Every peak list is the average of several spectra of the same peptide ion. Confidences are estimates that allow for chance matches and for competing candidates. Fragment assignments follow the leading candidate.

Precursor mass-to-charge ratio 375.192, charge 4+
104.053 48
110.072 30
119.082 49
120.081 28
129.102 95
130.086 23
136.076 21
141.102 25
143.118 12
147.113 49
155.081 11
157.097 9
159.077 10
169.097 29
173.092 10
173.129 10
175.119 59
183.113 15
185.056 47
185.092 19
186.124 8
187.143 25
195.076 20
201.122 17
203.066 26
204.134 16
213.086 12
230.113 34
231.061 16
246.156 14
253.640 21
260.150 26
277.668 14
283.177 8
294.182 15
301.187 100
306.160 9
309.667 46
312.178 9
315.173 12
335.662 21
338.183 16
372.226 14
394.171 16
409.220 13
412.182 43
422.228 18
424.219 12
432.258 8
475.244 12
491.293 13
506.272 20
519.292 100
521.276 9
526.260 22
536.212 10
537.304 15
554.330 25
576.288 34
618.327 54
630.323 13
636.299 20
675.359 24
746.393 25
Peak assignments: 175.119 y1, 618.327 y11-H2O^2, 412.182 b4-H2O, 576.288 y4, 110.072 imm(H), 746.393 y6, 675.359 y5, 136.076 imm(Y), 506.272 PAVTH internal, 422.228 y7^2, 338.183 y2, 409.220 AVTH internal, 475.244 y3, 283.177 KGP internal
Rank 1: EDKGPQPAVTHYR
Reliability: secure, 99%
Modified residues: none
Chemical formula: C65H100N20O21
Monoisotopic mass: 1496.7372 Da
Intensity explained: 24%
Bonds covered: 7 of 12
Source protein: tRNA pseudouridine synthase C (truC, P0AA41)
Protein positions: 118-130
Species: Escherichia coli
Residues the ladder does not order: E1-Q6

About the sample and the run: The sample was prepared from Escherichia coli. The method of fragmentation was HCD.